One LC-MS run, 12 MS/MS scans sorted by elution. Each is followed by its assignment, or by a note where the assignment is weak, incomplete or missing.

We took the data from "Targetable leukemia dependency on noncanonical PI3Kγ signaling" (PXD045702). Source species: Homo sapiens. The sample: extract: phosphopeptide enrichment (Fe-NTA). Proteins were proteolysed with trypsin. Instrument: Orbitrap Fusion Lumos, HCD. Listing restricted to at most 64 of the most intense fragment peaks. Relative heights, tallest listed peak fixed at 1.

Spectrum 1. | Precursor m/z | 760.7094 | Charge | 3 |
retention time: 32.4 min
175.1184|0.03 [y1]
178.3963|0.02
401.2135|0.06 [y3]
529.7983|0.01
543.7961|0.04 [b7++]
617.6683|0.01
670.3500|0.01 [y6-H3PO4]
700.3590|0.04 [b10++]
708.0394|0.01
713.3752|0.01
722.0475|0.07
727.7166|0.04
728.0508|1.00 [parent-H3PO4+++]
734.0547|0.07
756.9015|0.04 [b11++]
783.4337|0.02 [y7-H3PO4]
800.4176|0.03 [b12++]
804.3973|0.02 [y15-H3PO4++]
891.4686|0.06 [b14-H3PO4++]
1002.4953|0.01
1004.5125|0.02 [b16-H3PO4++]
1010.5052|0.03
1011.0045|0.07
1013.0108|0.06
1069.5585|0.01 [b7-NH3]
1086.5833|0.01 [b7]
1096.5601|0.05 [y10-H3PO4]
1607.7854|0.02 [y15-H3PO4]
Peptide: [+304.2071]-NRPPSTEPSEISLS[+79.9663]PER
Conf.: probable
Alternative assignments: none
Formula: C87[13C]7H156N25[15N]2O36P | Theoretical neutral mass: 2279.1119 Da | Share of listed intensity explained: 78%

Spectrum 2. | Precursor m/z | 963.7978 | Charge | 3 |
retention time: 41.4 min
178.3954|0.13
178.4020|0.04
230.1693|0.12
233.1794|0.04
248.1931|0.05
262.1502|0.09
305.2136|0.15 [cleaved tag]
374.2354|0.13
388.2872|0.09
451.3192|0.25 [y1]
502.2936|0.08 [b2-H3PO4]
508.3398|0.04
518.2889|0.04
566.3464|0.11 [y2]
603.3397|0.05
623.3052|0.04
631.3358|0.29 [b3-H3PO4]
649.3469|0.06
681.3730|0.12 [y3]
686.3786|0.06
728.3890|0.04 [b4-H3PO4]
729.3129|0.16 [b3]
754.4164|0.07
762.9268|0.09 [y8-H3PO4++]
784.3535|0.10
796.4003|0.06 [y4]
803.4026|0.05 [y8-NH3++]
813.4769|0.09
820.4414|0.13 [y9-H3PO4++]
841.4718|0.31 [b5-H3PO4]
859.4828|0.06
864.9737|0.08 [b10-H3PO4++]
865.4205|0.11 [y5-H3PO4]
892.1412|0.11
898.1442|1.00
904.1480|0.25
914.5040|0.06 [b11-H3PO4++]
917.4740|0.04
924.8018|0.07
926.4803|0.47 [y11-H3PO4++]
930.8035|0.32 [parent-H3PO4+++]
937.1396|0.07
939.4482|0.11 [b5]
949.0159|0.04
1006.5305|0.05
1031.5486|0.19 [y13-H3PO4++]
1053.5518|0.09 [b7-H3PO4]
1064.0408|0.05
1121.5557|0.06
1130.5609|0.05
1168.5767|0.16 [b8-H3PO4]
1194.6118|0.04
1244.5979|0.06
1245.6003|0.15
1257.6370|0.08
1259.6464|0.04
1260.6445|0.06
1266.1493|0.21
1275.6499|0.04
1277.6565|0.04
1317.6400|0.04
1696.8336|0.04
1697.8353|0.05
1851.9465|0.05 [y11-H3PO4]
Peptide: [+304.2071]-S[+79.9663]QEPIPDDQK[+304.2071]VS[+79.9663]DDDK[+304.2071] as its M+1 isotope
Conf.: secure
Alternative assignments: none
Formula: C98[13C]21H195N23[15N]6O48P2 | Theoretical neutral mass: 2887.3711 Da | Share of listed intensity explained: 47%

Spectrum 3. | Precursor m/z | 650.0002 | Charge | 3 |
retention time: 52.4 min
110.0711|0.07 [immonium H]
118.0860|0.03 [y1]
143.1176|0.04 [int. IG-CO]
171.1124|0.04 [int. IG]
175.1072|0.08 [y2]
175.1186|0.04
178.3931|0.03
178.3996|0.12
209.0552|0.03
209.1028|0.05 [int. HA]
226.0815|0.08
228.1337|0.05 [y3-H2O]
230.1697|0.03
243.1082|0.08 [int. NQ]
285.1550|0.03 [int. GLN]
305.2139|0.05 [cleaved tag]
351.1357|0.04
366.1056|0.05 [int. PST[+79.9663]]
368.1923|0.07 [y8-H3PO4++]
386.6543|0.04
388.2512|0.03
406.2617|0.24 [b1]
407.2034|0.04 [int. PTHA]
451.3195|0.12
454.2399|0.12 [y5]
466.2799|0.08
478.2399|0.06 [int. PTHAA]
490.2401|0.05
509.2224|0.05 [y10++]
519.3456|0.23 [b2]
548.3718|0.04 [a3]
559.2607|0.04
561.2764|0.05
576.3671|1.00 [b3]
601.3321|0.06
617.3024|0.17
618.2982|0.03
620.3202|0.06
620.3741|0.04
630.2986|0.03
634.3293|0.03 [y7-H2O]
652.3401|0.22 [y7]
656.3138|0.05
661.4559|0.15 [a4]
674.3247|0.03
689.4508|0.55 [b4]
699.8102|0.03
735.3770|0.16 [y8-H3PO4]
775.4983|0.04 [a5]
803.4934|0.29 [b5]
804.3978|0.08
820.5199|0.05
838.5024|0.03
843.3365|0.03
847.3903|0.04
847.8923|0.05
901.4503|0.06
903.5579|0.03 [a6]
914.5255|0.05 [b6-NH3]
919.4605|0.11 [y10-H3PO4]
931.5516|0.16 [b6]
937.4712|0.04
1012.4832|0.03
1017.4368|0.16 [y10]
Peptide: [+304.2071]-TIGLNQPST[+79.9663]PTHAAGV
Conf.: probable
Alternative assignments: none
Formula: C75[13C]7H136N21[15N]2O29P | Theoretical neutral mass: 1946.9787 Da | Share of listed intensity explained: 72%

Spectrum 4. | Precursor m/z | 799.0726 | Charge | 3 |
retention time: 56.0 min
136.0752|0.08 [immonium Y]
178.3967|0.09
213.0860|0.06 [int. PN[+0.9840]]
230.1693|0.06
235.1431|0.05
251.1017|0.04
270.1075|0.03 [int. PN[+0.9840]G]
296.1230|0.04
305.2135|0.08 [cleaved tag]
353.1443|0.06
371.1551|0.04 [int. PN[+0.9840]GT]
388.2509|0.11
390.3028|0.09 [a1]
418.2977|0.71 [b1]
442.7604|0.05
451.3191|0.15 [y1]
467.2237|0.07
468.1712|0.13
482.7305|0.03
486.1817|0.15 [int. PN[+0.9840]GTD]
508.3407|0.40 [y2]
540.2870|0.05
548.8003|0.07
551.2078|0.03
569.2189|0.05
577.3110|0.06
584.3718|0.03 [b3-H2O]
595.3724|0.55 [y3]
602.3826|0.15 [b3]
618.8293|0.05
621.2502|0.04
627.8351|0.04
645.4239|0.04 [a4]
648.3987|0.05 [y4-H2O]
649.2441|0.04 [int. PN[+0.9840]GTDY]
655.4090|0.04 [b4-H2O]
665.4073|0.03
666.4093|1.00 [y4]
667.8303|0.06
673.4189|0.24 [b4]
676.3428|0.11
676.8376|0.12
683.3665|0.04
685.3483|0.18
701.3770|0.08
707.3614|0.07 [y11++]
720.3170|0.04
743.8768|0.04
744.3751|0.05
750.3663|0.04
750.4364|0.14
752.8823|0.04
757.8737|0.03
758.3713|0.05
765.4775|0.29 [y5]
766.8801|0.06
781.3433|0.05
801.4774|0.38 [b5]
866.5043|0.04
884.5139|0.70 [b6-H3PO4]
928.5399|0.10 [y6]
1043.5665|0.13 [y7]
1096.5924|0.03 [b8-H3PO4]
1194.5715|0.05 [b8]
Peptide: [+304.2071]-LPSAQT[+79.9663]PN[+0.9840]GTDYVASGK[+304.2071]
Conf.: probable
Alternative assignments: none
Formula: C89[13C]14H166N21[15N]4O37P | Theoretical neutral mass: 2394.1965 Da | Share of listed intensity explained: 71%

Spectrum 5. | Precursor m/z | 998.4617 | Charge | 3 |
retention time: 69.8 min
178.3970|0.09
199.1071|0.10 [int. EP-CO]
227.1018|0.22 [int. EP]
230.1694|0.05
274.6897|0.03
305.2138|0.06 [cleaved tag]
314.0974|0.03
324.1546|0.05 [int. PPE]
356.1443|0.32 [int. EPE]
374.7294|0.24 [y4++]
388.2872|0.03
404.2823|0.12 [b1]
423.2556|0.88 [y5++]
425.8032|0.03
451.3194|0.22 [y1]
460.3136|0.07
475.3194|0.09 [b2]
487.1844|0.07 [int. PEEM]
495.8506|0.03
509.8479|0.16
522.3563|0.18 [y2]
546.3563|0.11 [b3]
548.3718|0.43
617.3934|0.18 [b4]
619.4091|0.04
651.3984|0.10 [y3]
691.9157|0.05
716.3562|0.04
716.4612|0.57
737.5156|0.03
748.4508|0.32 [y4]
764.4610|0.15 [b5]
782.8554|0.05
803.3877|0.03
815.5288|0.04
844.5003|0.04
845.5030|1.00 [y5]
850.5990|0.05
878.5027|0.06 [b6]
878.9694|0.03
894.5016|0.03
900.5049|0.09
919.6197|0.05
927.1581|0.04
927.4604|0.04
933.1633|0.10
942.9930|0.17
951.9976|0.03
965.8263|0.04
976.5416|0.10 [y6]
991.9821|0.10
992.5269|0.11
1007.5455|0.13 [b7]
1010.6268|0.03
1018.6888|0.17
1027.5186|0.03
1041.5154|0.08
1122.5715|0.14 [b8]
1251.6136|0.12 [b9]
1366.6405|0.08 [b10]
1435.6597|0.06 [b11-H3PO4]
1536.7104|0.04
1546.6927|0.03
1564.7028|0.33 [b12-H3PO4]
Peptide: [+304.2071]-VAAAFNEDEDS[+79.9663]EPEEMPPEAK[+304.2071]
Conf.: secure
Alternative assignments: none
Formula: C113[13C]14H196N25[15N]4O49PS | Theoretical neutral mass: 2992.3546 Da | Share of listed intensity explained: 63%

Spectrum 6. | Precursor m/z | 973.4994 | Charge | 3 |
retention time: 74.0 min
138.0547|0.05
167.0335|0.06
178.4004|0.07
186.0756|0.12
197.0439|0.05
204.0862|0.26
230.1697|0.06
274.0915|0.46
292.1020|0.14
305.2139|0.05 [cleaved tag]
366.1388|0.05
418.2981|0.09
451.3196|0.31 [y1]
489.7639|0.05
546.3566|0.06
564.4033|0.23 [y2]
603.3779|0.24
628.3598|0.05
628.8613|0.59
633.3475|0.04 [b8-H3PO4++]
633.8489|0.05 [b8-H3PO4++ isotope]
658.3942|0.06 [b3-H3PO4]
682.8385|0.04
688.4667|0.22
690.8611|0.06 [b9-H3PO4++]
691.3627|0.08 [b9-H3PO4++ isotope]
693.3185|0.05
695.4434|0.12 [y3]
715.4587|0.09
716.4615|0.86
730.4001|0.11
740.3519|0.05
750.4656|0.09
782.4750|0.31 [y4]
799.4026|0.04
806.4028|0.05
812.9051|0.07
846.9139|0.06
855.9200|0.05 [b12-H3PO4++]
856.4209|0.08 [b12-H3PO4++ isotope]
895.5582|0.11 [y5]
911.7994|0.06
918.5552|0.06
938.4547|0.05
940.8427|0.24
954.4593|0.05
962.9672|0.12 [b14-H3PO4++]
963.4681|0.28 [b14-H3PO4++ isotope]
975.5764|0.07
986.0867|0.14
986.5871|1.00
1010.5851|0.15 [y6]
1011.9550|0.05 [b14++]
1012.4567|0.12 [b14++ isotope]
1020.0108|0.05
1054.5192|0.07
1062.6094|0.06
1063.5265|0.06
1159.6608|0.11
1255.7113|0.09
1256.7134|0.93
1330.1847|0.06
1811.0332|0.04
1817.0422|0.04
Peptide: [+304.2071]-QRS[+79.9663]HILEDDENSVDISMLK[+304.2071] as its M+1 isotope
Conf.: probable
Alternative assignments: none
Formula: C108[13C]14H204N29[15N]4O44PS | Theoretical neutral mass: 2916.4549 Da | Share of listed intensity explained: 23%

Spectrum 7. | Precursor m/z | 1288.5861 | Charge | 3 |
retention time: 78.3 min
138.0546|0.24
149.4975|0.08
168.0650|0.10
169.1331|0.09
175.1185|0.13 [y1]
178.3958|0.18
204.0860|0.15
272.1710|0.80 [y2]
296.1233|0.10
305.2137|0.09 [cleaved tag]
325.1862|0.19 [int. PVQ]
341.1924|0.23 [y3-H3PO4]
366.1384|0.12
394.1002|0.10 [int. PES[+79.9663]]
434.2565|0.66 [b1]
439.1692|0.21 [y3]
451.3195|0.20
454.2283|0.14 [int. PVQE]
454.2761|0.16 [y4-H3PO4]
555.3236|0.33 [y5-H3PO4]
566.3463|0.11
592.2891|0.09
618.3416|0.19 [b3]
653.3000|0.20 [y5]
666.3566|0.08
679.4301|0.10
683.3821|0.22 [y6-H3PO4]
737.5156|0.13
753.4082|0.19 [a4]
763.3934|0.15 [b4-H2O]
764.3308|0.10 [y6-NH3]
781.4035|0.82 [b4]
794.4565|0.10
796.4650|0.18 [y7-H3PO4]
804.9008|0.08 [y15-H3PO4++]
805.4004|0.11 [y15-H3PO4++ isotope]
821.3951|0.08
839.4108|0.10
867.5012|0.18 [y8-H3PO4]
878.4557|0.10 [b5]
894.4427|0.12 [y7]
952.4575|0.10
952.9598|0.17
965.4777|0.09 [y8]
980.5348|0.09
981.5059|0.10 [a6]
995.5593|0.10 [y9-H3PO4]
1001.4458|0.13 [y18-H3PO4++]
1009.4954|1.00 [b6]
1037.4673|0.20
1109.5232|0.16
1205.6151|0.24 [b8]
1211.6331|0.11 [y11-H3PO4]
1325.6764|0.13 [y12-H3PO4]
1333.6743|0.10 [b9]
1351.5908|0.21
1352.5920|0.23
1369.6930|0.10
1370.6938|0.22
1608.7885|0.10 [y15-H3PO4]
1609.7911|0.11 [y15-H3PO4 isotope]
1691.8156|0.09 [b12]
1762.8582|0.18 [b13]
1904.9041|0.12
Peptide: [+304.2071]-EPSYPMPVQETQAPES[+79.9663]PGENSEQALQTLS[+79.9663]PR as its M+2 isotope
Conf.: secure
Alternative assignments: none
Formula: C152[13C]7H252N40[15N]2O63P2S | Theoretical neutral mass: 3860.7178 Da | Share of listed intensity explained: 69%

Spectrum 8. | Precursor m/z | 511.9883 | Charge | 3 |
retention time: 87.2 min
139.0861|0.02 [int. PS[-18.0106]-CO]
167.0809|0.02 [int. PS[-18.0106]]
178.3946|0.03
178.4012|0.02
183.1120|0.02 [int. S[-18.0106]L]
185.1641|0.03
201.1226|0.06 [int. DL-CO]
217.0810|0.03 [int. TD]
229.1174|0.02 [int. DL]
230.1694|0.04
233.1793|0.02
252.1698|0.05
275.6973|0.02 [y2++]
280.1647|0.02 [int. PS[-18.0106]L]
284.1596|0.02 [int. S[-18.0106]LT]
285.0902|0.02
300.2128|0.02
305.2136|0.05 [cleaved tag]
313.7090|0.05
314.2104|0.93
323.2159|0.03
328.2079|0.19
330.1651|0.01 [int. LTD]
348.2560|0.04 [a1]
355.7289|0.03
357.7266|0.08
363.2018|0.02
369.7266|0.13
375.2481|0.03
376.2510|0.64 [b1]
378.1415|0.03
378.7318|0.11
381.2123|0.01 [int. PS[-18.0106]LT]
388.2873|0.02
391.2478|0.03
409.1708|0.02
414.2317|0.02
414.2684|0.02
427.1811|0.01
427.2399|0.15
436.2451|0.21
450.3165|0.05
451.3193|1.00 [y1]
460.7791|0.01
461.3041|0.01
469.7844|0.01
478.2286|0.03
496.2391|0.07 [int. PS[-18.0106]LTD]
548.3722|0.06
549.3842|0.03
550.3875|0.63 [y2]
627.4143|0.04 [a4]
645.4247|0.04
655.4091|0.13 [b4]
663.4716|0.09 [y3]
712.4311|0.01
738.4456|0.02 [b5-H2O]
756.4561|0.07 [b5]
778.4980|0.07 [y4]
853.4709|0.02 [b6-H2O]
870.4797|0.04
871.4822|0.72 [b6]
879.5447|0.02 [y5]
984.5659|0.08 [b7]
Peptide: [+304.2071]-APS[-18.0106]LTDLVK[+304.2071]
Conf.: probable
Alternative assignments: none
Formula: C58[13C]14H122N12[15N]4O19 | Theoretical neutral mass: 1532.9423 Da | Share of listed intensity explained: 60%

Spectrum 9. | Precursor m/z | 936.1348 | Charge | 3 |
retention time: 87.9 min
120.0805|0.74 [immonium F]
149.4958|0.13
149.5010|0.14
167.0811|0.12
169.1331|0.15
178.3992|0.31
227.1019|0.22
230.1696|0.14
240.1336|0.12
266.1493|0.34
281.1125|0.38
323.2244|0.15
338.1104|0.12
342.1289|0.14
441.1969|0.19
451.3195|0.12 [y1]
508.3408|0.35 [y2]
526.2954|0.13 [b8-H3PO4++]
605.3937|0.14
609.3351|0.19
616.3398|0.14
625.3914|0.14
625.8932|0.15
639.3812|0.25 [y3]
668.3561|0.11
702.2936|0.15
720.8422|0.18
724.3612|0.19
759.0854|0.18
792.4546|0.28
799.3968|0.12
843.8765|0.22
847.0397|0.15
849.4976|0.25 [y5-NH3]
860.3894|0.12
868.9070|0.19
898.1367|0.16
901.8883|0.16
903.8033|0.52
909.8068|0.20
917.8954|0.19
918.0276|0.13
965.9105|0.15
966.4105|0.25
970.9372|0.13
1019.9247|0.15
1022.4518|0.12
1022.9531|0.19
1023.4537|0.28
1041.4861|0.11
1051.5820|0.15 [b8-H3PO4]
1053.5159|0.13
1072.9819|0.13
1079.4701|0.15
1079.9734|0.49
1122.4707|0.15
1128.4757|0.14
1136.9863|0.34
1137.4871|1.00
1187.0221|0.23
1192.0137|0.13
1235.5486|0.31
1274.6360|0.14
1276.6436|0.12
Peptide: [+304.2071]-LGAHEGLS[+79.9663]PTPFM[+15.9949]NSNLMGK[+304.2071] as its M+1 isotope
Conf.: outside chance
Alternative assignments: none

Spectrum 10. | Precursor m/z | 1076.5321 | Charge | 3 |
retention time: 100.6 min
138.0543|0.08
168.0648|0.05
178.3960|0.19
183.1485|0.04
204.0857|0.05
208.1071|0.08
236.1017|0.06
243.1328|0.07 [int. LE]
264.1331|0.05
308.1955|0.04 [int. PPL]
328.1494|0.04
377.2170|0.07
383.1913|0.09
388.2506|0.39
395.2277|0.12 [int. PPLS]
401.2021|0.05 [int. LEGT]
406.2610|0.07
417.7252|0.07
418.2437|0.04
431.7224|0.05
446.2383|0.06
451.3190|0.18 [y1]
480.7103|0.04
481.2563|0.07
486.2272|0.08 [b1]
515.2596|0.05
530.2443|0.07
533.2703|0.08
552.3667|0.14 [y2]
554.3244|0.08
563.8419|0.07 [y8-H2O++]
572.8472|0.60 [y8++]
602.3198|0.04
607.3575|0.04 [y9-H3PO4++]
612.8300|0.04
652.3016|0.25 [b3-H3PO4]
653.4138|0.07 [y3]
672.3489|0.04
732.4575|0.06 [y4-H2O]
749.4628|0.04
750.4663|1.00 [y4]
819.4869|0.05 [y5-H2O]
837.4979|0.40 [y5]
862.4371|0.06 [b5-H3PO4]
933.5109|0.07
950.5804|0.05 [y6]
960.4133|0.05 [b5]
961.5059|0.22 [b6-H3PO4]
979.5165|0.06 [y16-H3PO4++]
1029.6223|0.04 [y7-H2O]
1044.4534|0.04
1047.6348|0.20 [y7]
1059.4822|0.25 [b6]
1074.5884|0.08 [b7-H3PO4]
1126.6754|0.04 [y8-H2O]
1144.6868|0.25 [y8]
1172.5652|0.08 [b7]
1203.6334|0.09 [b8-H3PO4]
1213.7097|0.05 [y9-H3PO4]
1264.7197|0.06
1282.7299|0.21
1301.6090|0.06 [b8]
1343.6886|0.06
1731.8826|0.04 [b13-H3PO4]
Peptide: [+304.2071]-T[+79.9663]PS[+79.9663]PLVLEGTIEQSS[+79.9663]PPLSPTTK[+304.2071]
Conf.: probable
Alternative assignments: none
Formula: C121[13C]14H228N27[15N]4O52P3 | Theoretical neutral mass: 3226.5714 Da | Share of listed intensity explained: 66%

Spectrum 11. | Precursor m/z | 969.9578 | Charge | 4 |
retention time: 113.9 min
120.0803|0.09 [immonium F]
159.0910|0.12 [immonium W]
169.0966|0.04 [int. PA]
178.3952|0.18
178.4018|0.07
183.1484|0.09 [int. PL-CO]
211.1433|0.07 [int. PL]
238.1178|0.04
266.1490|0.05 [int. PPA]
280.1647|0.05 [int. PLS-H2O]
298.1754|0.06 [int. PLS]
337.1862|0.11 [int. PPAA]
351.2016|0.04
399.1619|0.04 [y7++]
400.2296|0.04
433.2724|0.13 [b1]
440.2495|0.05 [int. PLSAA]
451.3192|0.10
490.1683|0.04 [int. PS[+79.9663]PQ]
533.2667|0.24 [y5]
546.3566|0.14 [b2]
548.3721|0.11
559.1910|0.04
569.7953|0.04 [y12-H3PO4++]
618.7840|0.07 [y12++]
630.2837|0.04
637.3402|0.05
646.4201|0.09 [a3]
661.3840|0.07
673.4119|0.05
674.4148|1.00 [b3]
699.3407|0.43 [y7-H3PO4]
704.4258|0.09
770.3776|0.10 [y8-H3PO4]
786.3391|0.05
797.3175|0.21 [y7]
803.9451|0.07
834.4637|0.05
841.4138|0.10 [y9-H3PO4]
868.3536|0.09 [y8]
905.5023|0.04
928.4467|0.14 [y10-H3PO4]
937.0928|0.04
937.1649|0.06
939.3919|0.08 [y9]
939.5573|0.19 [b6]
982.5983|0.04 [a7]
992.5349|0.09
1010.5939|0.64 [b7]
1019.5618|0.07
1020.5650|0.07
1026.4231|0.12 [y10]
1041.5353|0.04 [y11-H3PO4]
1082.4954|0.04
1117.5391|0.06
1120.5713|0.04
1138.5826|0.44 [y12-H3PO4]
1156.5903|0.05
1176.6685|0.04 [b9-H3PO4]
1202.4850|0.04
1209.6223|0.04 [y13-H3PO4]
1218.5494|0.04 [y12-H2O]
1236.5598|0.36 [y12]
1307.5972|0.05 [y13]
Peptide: [+304.2071]-QLQPPAAPS[+79.9663]PQSYGSPASWSFAPLSAAPS[+79.9663]PSSSR as its M+1 isotope
Conf.: uncertain
Alternative assignments: [+304.2071]-QLQPPAAPSPQSYGS[+79.9663]PASWSFAPLSAAPS[+79.9663]PSSSR as its M+1 isotope [outside chance]; [+304.2071]-QLQPPAAPSPQS[+79.9663]YGSPASWSFAPLSAAPS[+79.9663]PSSSR as its M+1 isotope [outside chance]; [+304.2071]-QLQPPAAPSPQSYGSPAS[+79.9663]WSFAPLSAAPS[+79.9663]PSSSR as its M+1 isotope [outside chance]
The site of the modification is ambiguous.

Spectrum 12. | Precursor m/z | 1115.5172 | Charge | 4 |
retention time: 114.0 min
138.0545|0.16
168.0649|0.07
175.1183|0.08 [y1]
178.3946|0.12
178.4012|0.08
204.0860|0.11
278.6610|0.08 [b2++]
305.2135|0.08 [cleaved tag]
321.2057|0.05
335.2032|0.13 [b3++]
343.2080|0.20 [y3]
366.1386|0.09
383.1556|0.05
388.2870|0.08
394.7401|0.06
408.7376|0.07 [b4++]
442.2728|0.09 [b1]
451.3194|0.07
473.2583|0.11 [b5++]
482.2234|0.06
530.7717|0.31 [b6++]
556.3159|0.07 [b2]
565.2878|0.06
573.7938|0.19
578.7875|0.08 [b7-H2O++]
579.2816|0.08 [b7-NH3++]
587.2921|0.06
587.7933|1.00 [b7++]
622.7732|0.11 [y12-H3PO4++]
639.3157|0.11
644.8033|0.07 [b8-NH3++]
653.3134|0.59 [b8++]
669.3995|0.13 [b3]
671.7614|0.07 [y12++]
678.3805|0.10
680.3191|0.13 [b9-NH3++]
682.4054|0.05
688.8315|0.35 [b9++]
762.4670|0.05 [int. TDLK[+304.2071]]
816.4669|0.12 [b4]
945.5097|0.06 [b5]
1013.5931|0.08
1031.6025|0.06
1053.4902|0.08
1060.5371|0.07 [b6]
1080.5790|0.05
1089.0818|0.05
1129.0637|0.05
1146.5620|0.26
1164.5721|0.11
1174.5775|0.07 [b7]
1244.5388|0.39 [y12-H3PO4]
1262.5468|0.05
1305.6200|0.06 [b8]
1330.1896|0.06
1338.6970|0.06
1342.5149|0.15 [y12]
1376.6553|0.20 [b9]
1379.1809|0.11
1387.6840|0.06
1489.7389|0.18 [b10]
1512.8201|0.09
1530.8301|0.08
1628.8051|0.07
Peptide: [+304.2071]-HNLFEDNMALPS[+79.9663]ESVSSLTDLK[+304.2071]PPTGS[+79.9663]NQAS[+79.9663]PAR
Conf.: outside chance
Alternative assignments: [+304.2071]-HNLFEDNMALPSES[+79.9663]VSSLTDLK[+304.2071]PPTGS[+79.9663]NQAS[+79.9663]PAR [outside chance]; [+304.2071]-HNLFEDNMALPSESVS[+79.9663]SLTDLK[+304.2071]PPTGS[+79.9663]NQAS[+79.9663]PAR [outside chance]; [+304.2071]-HNLFEDNMALPSESVSS[+79.9663]LTDLK[+304.2071]PPTGS[+79.9663]NQAS[+79.9663]PAR [outside chance]
The site of the modification is ambiguous.